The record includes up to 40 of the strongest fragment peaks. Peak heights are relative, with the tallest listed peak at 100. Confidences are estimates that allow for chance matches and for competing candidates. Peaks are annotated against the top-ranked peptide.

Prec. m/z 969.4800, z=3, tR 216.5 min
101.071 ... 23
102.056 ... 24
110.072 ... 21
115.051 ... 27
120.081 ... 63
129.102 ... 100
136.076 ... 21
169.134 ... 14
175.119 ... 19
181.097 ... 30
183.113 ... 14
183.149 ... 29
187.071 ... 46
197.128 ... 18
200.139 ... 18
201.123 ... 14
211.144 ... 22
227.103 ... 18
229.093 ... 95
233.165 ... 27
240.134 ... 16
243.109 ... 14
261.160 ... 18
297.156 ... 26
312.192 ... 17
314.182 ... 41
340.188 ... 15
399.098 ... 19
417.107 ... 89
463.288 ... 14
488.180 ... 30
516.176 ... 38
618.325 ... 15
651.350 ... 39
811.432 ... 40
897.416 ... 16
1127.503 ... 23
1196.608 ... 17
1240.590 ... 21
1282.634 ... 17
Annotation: {"imm. Q": 101.071, "imm. E": 102.056, "b(2)": 115.051, "y(1)-H2O": 129.102, "b(3)": 229.093, "internal GGGA": 243.109, "y(4)": 463.288, "y(6)": 651.350, "y(8)": 897.416, "y(10)": 1127.503, "y(23)^2+": 1196.608, "y(11)": 1240.590, "y(25)^2+": 1282.634}
Peptide: GGNIGDGGGAADRVINQILTEMDGMSTKK via the M+1 peak 0.90
Mods: none | Elemental formula: C118H201N37O44S2 | Calculated monoisotopic mass: 2904.4070 Da | Matched intensity: 37% | Cleavages seen: 9 of 28 | From protein: Transitional endoplasmic reticulum ATPase (VCP, P55072) | Location: 587-615 | Taxon: Homo sapiens | Neutral mass: 2905.418 Da (M+1 peak) | Order not fixed by the main ion series: G5-D6, G7-I18, T20-E21, M22-D23, G24-M25, S26-K29

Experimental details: organism=Homo sapiens. The sample: material: peripheral blood mononuclear cells; treatment: inflammatory stimulation; extract: nuclear proteins; method: Q Exactive LC-MS/MS. Protease used: trypsin. Precursors were fragmented using HCD.